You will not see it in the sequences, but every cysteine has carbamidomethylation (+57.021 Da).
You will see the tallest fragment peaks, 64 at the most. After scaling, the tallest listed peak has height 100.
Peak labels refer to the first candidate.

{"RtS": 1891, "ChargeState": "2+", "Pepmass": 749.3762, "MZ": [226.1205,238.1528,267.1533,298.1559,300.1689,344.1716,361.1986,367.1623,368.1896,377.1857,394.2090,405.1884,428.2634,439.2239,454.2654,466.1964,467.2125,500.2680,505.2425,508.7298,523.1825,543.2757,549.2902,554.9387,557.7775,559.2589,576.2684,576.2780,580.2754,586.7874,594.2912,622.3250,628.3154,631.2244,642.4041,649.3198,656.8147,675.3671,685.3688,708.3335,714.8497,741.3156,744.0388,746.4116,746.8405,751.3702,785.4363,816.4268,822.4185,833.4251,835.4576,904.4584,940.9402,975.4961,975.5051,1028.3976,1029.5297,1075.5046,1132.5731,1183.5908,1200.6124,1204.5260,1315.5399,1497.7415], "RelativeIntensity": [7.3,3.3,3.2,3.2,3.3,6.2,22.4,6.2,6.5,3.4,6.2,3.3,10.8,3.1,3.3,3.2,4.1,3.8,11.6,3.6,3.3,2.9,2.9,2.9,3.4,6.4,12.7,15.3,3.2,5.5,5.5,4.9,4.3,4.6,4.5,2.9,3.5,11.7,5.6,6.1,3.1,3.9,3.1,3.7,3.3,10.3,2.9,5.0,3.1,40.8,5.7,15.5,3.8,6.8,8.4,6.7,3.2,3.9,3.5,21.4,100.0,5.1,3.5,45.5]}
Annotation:
* 226.1205 = PQ internal
* 300.1689 = LW internal
* 344.1716 = y(2)-NH3
* 361.1986 = y(2)
* 377.1857 = b(4)-H2O
* 394.2090 = PAPQ internal
* 505.2425 = b(5)-H2O
* 543.2757 = y(10)-H2O++
* 576.2780 = b(6)-H2O
* 594.2912 = b(6)
* 675.3671 = y(5)
* 833.4251 = y(7)
* 904.4584 = y(8)
* 975.5051 = y(9)
* 1183.5908 = y(11)-NH3
* 1200.6124 = y(11)
* 1497.7415 = precursor
Call: EPAPQAASANSLWR
Confidence in the match: 0.90
Formula: C65H100N20O21
Precursor mass error: +0.4 ppm
Share of listed intensity explained: 60%
Cleavages seen: 6 of 13
From protein: Flagellar L-ring protein (flgH, P22606)
Protein positions: 52-65
Species: Caulobacter vibrioides
Residues the ladder does not order: E1-A3, P4-Q5, S8-A9, N10-L12, W13-R14

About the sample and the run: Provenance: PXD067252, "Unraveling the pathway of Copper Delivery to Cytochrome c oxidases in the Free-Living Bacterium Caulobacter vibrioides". Derived from Caulobacter vibrioides NA1000. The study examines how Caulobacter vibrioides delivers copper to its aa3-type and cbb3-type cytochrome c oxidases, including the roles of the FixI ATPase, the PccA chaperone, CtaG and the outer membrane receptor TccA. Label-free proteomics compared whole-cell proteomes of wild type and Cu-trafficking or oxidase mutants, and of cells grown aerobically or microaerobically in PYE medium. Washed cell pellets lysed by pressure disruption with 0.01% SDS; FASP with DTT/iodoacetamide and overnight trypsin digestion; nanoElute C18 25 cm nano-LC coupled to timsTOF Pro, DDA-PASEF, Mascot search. Sample details: strain: NA1000; material: whole cells. The digest was prepared with trypsin. Source instrument: timsTOF Pro.